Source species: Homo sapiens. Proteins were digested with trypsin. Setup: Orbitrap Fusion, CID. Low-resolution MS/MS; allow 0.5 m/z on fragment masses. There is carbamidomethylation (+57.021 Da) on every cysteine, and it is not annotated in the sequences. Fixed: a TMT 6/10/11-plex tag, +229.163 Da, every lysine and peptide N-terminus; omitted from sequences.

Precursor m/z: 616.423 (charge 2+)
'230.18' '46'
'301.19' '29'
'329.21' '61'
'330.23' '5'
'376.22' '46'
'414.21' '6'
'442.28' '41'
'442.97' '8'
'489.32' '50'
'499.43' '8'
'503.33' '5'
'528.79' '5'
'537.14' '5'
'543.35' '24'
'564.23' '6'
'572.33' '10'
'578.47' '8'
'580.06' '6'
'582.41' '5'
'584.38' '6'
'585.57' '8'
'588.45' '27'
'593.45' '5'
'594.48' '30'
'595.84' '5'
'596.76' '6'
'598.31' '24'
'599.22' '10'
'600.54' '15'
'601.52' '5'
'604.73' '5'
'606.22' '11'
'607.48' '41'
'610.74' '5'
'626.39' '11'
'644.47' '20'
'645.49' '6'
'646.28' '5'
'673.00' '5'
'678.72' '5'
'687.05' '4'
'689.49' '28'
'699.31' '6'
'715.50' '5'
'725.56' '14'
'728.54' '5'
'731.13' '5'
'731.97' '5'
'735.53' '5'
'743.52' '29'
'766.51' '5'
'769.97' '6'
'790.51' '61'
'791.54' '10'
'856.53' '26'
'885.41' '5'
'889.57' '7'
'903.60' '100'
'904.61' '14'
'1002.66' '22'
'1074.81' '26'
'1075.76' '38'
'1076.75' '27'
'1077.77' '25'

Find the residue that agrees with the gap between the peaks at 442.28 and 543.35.
They sit 101.07 apart, and that matches threonine (T) (residue mass 101.05).

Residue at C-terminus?
K = lysine.

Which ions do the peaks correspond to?
  376.22 y1 +K
  489.32 y2 +L
  588.45 y3 +V
  689.49 y4 +T
  790.51 y5 +T
  903.60 y6 +I
  329.21 b1 +V
  442.28 b2 +I
  543.35 b3 +T
  644.47 b4 +T
  743.52 b5 +V
  856.53 b6 +L
  626.39 b4-H2O
  725.56 b5-H2O
  301.19 a1
  715.50 a5
  607.48 parent-H2O++
  645.49 b4 13C
  791.54 y5 13C
  904.61 y6 13C

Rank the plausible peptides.
VITTVLK (0.99)

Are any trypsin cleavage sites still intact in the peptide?
Missed sites: 0.

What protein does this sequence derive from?
Golgin subfamily A member 4 (GOLGA4, Q13439), residues 2197 to 2203.